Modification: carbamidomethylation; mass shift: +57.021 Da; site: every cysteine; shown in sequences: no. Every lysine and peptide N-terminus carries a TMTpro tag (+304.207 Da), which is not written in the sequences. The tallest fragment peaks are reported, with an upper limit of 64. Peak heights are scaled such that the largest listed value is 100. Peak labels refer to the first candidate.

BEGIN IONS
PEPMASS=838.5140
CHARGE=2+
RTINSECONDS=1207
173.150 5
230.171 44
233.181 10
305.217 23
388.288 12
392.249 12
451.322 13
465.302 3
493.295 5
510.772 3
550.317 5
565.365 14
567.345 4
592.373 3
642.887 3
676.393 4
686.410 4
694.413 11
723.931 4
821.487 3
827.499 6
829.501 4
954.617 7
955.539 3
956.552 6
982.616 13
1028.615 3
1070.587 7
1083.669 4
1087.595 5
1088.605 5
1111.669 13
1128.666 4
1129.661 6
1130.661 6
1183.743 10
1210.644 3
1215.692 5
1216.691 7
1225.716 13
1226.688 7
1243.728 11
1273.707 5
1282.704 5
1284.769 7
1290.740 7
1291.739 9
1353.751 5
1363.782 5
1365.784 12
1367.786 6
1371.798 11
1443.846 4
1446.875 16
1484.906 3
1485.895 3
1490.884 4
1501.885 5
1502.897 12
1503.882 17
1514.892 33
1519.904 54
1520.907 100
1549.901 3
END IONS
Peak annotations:
- y1 +K, 451.322
- y2 +N, 565.365
- y3 +E, 694.413
- y5 +GK, 1183.743
- y5²⁺, 592.373
- y6 +T, 1284.769
- y6²⁺, 642.887
- b1 +S, 392.249
- b2 +T, 493.295
- b3 +G, 550.317
- b4 +K, 982.616
- b5 +E, 1111.669
- b6 +N, 1225.716
- y3-H2O, 676.393
- a2, 465.302
- a5, 1083.669
- parent-H2O²⁺, 829.501
- whole tag, 305.217
Sequence: STGKENK
How sure: almost certain
Modified residues: only the fixed ones; Molecular formula: C54[13C]21H129N13[15N]6O22; Intensity explained: 24%; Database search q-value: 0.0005; Stretches of unproven order: none

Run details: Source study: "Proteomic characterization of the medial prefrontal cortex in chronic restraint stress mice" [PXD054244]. Taxon: Mus musculus. Conditions of this sample: material: medial prefrontal cortex. Digestion was done with trypsin. The spectra were recorded on Orbitrap Fusion Lumos.